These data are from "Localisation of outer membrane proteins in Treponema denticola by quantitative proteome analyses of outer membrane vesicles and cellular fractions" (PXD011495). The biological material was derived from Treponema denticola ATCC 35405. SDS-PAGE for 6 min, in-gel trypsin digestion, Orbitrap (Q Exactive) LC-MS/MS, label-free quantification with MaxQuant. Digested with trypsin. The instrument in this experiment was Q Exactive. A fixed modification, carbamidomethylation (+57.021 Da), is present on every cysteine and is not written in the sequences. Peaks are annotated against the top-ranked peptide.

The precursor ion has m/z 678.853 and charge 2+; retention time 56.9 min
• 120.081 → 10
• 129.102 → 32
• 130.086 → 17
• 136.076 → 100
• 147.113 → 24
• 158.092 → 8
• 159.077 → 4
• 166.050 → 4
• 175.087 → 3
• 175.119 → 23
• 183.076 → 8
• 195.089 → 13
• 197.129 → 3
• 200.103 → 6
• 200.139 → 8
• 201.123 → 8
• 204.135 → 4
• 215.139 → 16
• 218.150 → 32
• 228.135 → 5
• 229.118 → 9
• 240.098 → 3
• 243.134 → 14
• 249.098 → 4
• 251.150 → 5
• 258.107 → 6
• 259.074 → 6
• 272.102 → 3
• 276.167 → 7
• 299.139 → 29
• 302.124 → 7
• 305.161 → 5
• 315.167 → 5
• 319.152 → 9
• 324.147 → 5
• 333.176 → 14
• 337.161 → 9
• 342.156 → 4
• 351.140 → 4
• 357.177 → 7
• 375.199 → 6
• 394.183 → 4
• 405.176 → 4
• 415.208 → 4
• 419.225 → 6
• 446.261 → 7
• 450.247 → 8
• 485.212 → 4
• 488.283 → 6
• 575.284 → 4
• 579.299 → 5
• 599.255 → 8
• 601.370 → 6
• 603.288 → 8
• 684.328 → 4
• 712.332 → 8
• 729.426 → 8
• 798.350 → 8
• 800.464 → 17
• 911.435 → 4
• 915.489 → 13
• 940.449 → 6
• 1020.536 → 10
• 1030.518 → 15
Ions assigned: 147.113 y1 +K, 218.150 y2 +A, 333.176 y3 +D, 446.261 y4 +L, 1020.536 y9, 579.299 y10(2+) +H, 200.103 b2 +AQ, 337.161 b3 +H, 394.183 b4 +G, 798.350 b7 +FE[Methyl]N, 911.435 b8 +L, 129.102 y1-18, 130.086 y1-17, 200.139 y2-18, 201.123 y2-17, 315.167 y3-18, 183.076 b2-17, 319.152 b3-18, 342.156 int(HGF), 405.176 int(FE[Methyl]N), 485.212 int(HGFE[Methyl]), 120.081 immonium F
Candidate: AQHGFE[Methyl]NLLDAK [probable]
Elemental formula: C60H93N17O19; Monoisotopic mass: 1355.6834 Da; Share of listed intensity explained: 35%; Bond coverage: 8 of 11